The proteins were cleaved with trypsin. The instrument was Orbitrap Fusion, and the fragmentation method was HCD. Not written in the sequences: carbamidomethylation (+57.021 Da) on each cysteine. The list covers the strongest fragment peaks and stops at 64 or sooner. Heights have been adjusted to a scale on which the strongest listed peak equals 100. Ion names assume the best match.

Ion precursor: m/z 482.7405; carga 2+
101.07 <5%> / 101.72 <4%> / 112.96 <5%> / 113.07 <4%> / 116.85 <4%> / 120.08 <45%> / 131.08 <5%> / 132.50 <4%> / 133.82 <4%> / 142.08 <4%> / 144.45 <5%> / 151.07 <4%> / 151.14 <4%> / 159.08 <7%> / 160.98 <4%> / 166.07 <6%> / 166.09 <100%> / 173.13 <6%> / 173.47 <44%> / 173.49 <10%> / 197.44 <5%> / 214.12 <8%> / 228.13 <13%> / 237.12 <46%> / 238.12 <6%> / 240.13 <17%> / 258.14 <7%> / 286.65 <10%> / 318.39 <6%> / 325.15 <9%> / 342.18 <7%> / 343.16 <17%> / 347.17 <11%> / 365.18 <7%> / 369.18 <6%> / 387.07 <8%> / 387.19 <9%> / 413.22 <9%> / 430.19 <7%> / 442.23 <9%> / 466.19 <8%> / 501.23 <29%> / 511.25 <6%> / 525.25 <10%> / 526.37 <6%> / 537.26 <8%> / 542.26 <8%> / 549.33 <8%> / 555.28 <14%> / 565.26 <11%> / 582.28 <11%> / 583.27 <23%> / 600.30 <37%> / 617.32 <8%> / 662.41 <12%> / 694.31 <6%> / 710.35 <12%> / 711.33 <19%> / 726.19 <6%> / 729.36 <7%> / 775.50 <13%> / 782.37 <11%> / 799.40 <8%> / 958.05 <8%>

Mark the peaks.
166.09 y1
237.12 y2
365.18 y3
159.08 b2
258.14 b3
387.19 b4
501.23 b5
600.30 b6
799.40 b8
347.17 y3-H2O
240.13 b3-H2O
369.18 b4-H2O
582.28 b6-H2O
583.27 b6-NH3
710.35 b7-H2O
711.33 b7-NH3
782.37 b8-NH3
131.08 a2
214.12 internal-NV
228.13 internal-VQ
325.15 internal-VEN-H2O
342.18 internal-NVQ
343.16 internal-VEN
413.22 internal-NVQA
430.19 internal-SVEN
442.23 internal-VENV
101.07 imm Q
120.08 imm F

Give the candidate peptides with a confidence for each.
ASVENVQAF (0.99)

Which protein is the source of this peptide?
40S ribosomal protein S24 (rps24b, B6JVQ3), residues 50 to 58.

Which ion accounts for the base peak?
The ion observed at m/z 166.09 is y1. It represents the last residue (F), charge 1+.

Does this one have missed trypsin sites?
The peptide contains none.

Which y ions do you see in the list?
y1, y2 and y3.